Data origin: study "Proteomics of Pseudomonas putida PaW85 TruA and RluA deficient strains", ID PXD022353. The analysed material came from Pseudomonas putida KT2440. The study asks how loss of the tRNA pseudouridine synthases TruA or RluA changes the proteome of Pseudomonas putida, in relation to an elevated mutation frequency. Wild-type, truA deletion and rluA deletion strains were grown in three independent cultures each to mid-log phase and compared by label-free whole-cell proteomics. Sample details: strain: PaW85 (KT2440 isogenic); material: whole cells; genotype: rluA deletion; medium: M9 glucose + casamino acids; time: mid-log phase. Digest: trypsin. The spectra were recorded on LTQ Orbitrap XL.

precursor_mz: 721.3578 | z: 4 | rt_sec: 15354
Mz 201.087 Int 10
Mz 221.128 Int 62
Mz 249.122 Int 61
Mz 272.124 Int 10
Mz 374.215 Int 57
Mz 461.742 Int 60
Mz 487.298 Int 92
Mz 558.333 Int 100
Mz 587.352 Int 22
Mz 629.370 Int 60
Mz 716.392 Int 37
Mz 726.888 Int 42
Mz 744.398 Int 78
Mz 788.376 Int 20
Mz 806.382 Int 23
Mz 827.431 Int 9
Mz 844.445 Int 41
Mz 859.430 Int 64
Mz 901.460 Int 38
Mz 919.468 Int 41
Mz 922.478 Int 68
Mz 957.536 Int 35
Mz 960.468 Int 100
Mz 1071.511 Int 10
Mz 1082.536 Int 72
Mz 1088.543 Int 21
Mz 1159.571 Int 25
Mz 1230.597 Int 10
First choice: GSHFYLTLYWAEALAAQTDDAALQAR
Certainty: very high
Other candidates: none close
Elemental formula: C131H192N34O40; Mass error: -0.5 ppm; Matched intensity: 66%; Bonds covered: 13 of 25; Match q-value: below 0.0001; Protein match: Isocitrate dehydrogenase [NADP] (idh, Q88FS1); Observed mass: 2881.402 Da; Order not shown by the fragments: G1-T7, W10-L14, Q24-R26
Marked peaks: internal AE 201.087, internal AEA 272.124, y3 374.215, y4 487.298, y5 558.333, y6 629.370, y7 744.398, b7-H2O 788.376, b7 806.382, y8 859.430, b8-H2O 901.460, b8 919.468, y9 960.468, y10-NH3 1071.511, b9 1082.536, y10 1088.543, y11 1159.571, y12 1230.597
Apparently also in the isolation window: TFVINDVAATGILQEAANLAK, 3+, precursor 720.39. Ions: b2 249.122, y6 587.352, y7 716.392, y8 844.445, y9 957.536